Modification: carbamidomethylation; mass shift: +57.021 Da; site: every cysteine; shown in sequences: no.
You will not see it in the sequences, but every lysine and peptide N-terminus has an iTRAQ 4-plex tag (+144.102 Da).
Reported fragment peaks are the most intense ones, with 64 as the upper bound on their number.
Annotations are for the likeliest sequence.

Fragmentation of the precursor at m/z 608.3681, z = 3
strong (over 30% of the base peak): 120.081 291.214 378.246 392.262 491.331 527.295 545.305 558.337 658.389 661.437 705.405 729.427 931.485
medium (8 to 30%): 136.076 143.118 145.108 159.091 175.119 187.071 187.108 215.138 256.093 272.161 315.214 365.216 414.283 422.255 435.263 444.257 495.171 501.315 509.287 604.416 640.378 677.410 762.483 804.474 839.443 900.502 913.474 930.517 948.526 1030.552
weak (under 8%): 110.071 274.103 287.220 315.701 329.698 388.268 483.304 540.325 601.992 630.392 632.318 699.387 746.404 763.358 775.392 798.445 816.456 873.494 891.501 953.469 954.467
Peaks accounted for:
* 291.21 = y1
* 392.26 = y2
* 491.33 = y3
* 604.42 = y4
* 661.44 = y5
* 762.48 = y6
* 315.21 = b2
* 414.28 = b3
* 501.32 = b4
* 558.34 = b5
* 705.41 = b6
* 804.47 = b7
* 891.50 = b8
* 948.53 = b9
* 483.30 = b4-H2O
* 540.33 = b5-H2O
* 873.49 = b8-H2O
* 930.52 = b9-H2O
* 287.22 = a2
* 677.41 = a6
* 187.11 = int(VS)
* 215.14 = int(IT)
* 272.16 = int(GIT)
* 120.08 = imm. F
* 145.11 = cleaved tag
Candidate: GLVSGFVSGITGIVTK
Reliability: near certain
Modified residues: only the fixed ones
Mass error: +0.9 ppm
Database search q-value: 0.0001
Species: Mus musculus
Residues whose order the peaks leave open: G1-L2

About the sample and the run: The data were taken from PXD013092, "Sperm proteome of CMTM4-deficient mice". Material from Mus musculus was analysed. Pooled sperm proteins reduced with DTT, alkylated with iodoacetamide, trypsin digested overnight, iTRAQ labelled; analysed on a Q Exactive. Experimental condition: material: sperm; itraq mix: Cmtm4 knockout and wild type. enzyme=trypsin. The spectra were recorded on Q Exactive.